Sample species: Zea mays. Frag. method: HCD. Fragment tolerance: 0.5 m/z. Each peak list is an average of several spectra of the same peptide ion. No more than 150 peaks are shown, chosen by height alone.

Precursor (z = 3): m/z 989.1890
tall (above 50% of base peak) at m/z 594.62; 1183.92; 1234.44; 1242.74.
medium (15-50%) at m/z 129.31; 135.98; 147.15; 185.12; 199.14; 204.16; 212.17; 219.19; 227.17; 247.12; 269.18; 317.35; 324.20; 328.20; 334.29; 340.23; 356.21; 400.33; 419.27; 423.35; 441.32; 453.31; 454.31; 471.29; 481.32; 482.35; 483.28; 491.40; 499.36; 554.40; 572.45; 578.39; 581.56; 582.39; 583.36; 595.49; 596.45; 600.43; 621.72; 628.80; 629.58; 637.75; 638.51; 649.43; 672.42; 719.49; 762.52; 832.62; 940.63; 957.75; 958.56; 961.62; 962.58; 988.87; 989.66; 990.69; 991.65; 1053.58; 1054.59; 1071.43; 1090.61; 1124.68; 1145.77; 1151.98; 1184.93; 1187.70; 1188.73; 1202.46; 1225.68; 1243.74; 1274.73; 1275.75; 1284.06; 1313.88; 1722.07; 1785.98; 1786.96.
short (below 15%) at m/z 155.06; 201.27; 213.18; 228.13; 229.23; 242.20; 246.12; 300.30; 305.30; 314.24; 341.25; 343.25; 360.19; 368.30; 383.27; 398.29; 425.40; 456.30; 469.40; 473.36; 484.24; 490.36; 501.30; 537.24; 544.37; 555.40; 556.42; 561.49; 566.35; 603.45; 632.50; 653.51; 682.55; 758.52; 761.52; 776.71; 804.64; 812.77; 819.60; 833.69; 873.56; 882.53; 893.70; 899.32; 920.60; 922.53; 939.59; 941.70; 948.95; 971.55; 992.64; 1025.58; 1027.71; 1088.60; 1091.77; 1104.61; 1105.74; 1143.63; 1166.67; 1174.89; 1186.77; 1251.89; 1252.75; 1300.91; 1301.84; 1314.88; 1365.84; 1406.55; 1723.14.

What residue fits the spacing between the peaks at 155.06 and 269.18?
The separation is 114.12, consistent with asparagine (N) at residue mass 114.04.

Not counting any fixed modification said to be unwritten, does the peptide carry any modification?
Affirmative: oxidation on M14.

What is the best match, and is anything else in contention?
GPNMVTPEILKPDM(+15.99)IAPGVNILASWTGK
Certainty: very high

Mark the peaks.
{"147.15": "y1", "204.16": "y2", "305.30": "y3", "491.40": "y4", "578.39": "y5", "649.43": "y6", "762.52": "y7", "1088.60": "y10", "1145.77": "y11", "1242.74": "y12", "1313.88": "y13", "1785.98": "y17", "893.70": "y17^2", "957.75": "y18^2", "1183.92": "y22^2", "1234.44": "y23^2", "1284.06": "y24^2", "1406.55": "y26^2", "155.06": "b2", "269.18": "b3", "400.33": "b4", "499.36": "b5", "600.43": "b6", "129.31": "y1-H2O", "473.36": "y4-H2O", "481.32": "b5-H2O", "482.35": "b5-NH3", "922.53": "b9-NH3", "939.59": "b9 or b18^2", "1243.74": "y12 isotope", "1314.88": "y13 isotope", "1786.96": "y17 isotope"}

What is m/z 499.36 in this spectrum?
That's b5 at m/z 499.36, in other words the first 5 residues (GPNMV), charge 1+.

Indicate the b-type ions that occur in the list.
b2, b3, b4, b5 and b6.